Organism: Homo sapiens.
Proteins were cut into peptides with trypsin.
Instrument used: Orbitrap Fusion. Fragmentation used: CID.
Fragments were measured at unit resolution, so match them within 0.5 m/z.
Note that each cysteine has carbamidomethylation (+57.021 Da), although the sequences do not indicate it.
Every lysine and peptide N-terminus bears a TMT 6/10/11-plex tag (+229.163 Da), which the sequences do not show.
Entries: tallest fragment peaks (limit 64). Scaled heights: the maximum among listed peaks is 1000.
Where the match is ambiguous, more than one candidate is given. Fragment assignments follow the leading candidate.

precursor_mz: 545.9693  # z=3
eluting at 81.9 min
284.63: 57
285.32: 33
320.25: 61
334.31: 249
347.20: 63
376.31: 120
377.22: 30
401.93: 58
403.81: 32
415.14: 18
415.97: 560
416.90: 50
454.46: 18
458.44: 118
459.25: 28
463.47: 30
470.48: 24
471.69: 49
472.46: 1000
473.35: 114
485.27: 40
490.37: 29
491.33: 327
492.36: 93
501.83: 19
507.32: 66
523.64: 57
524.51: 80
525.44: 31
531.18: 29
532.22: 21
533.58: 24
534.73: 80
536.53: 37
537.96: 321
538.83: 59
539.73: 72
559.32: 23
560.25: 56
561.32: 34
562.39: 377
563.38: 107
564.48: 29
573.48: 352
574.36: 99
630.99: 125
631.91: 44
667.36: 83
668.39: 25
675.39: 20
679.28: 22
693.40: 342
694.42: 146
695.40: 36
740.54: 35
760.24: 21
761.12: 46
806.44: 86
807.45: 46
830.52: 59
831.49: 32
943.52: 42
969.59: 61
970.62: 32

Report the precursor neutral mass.
It comes to 1634.886 Da, via (m/z − 1.00728) × 3.

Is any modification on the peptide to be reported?
Nope.

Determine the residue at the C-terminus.
Lysine, symbol K.

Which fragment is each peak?
376.31 [y1], 491.33 [y2], 562.39 [y3], 693.40 [y4], 806.44 [y5], 403.81 [y5^2+], 969.59 [y6], 485.27 [y6^2+], 667.36 [b4], 334.31 [b4^2+], 830.52 [b5], 415.97 [b5^2+], 943.52 [b6], 472.46 [b6^2+], 537.96 [b7^2+], 573.48 [b8^2+], 630.99 [b9^2+], 675.39 [y4-18], 377.22 [y1 M+1], 492.36 [y2 M+1], 563.38 [y3 M+1], 668.39 [b4 M+1], 694.42 [y4 M+1], 807.45 [y5 M+1], 831.49 [b5 M+1], 970.62 [y6 M+1]

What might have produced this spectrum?
SHNVYIMADK
Reliability: near certain

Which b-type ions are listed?
b4, b5, b6, b7, b8 and b9.

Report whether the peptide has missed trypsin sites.
No missed cleavages.